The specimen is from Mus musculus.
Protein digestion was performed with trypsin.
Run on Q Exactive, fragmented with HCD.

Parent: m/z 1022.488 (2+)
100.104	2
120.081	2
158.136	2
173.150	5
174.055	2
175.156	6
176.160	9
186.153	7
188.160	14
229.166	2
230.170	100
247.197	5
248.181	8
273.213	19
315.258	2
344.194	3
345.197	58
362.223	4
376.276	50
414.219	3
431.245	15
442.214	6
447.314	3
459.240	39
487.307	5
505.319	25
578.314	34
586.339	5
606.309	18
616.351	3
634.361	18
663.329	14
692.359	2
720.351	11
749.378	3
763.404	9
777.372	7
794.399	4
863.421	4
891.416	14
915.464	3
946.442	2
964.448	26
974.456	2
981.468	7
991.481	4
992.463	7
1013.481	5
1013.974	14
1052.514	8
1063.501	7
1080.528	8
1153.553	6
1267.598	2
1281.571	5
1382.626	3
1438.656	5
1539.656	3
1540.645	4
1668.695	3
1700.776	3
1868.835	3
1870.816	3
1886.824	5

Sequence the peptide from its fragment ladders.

The neutral mass calculated from the precursor m/z 1022.488 and charge 2+ is 2042.961 Da.

Beginning at water plus a proton (19.018), read the y ions from the C-terminus:
y1 376.276: +357.258 = K(+229.16)
y2 505.319: +129.043 = E
y3 634.361: +129.042 = E
y4 763.404: +129.043 = E
y? 981.468: +218.064 = tentatively A + M(+15.99), or M + S, order unknown
y? 1052.514: +71.046 = A
y? 1153.553: +101.039 = T
y? 1267.598: +114.045 = N
y? 1438.656: +171.058 = tentatively G + N, order unknown
MH+ minus the last y ion: 605.31 = residues left unassigned

b ladder (N-terminus first), start = proton (1.007):
b1 345.197: +344.190 = D with the terminal +229.16
b2 459.240: +114.043 = N
b3 606.309: +147.069 = F
b4 663.329: +57.020 = G
b5 720.351: +57.022 = G
b6 777.372: +57.021 = G
b7 891.416: +114.044 = N
b8 992.463: +101.047 = T
b9 1063.501: +71.038 = A
b? 1281.571: +218.070 = tentatively A + M(+15.99), or M + S, order unknown
b? 1539.656: +258.085 = a mass that would fit E + E
b? 1668.695: +129.039 = E
From the end of the b ladder to the whole peptide (MH+, less water): 357.26 = K(+229.16)

Result: [TMT6plex]-DNFGGGNTA[gap 218.070]EEEK[TMT6plex], incomplete where a mass is shown.

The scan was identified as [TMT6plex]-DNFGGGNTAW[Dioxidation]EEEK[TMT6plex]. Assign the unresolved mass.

W[Dioxidation] weighs 218.069, for the gap of 218.070.
Whole peptide: calculated 2042.959 Da, measured 2042.961.

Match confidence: 0.90
Annotated peaks:
y1 376.276
y2 505.319
y3 634.361
y4 763.404
y5 981.468
y6 1052.514
y7 1153.553
y8 1267.598
y11 1438.656
b1 345.197
b2 459.240
b3 606.309
b4 663.329
b5 720.351
b6 777.372
b7 891.416
b8 992.463
b9 1063.501
b10 1281.571
b12 1539.656
b13 1668.695
y2-H2O 487.307
y3-H2O 616.351
y5-NH3 964.448
b2-NH3 442.214
b8-H2O 974.456
a2 431.245
a3 578.314
a5 692.359
a6 749.378
a7 863.421
precursor-H2O^2+ 1013.481
precursor-NH3^2+ 1013.974
F immonium 120.081
whole tag 230.170